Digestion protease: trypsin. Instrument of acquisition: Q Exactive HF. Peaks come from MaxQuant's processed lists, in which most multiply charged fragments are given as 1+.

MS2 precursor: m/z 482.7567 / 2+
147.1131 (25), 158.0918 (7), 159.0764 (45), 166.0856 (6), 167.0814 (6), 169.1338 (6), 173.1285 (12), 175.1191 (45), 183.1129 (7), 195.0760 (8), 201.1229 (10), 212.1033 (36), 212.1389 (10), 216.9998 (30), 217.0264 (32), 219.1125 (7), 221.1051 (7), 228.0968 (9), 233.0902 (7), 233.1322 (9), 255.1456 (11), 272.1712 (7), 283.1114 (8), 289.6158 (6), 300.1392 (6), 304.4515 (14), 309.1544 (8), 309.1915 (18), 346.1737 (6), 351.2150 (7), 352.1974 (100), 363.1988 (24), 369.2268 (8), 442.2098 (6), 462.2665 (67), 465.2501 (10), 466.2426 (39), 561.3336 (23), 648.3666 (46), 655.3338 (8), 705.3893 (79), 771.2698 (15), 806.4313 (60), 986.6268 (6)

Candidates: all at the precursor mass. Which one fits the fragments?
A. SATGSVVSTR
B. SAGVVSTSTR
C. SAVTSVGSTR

Choose A, SATGSVVSTR.

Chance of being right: 0.99
Fragment annotation: 158.09 y1-NH3 | 159.08 b2 | 175.12 y1 | 346.17 y3-NH3 | 363.20 y3 | 462.27 y4 | 561.33 y5 | 648.37 y6 | 705.39 y7 | 806.43 y8